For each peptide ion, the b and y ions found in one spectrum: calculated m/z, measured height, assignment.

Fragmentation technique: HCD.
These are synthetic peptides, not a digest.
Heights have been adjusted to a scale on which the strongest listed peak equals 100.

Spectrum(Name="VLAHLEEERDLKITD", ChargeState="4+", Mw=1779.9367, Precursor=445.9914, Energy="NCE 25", peak_list={561.297: (100, "y14+++"), 523.602: (81, "y13+++"), 499.923: (33, "y12+++"), 134.045: (25, "y1"), 680.851: (16, "y11++"), 235.092: (9, "y2"), 495.267: (8, "y8++"), 749.381: (7, "y12++"), 624.309: (5, "y10++"), 213.160: (5, "b2"), 589.356: (4, "y5")})

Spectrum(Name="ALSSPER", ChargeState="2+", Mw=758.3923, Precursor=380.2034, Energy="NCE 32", peak_list={575.278: (100, "y5"), 401.214: (16, "y3"), 175.119: (16, "y1"), 185.128: (15, "b2"), 488.246: (14, "y4"), 688.362: (3, "y6"), 272.160: (1, "b3"), 304.162: (1, "y2"), 244.627: (1, "y4++"), 359.193: (1, "b4")})

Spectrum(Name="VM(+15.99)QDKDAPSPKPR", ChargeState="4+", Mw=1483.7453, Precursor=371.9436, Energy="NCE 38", peak_list={497.319: (100, "y4"), 272.172: (90, "y2"), 175.119: (51, "y1"), 584.352: (40, "y5"), 681.404: (26, "y6"), 249.163: (26, "y4++"), 341.206: (17, "y6++"), 400.267: (14, "y3"), 376.724: (13, "y7++"), 292.679: (11, "y5++")})

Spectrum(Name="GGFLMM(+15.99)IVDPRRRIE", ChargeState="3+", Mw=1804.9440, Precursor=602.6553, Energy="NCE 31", peak_list={413.754: (100, "y6++"), 716.382: (58, "y11++"), 262.119: (27, "b3"), 772.924: (26, "y12++"), 148.060: (21, "y1"), 650.861: (20, "y10++"), 261.145: (12, "y2"), 577.344: (9, "y9++"), 375.203: (7, "b4"), 846.458: (5, "y13++"), 520.802: (5, "y8++"), 471.267: (4, "y7++"), 980.458: (3, "b9"), 653.279: (2, "b6"), 506.243: (2, "b5")})

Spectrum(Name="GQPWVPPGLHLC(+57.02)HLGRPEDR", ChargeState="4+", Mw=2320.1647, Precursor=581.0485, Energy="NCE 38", peak_list={585.302: (100, "y15+++"), 175.119: (84, "y1"), 552.951: (81, "y14+++"), 828.923: (75, "y14++"), 877.449: (43, "y15++"), 186.087: (34, "b2"), 780.397: (32, "y13++"), 626.814: (30, "y10++"), 695.344: (29, "y11++"), 290.146: (29, "y2"), 463.898: (26, "y11+++"), 516.241: (22, "y4"), 570.272: (19, "y9++"), 520.600: (15, "y13+++"), 751.886: (6, "y12++"), 501.593: (4, "y12+++"), 490.257: (4, "y8++"), 283.140: (4, "b3")})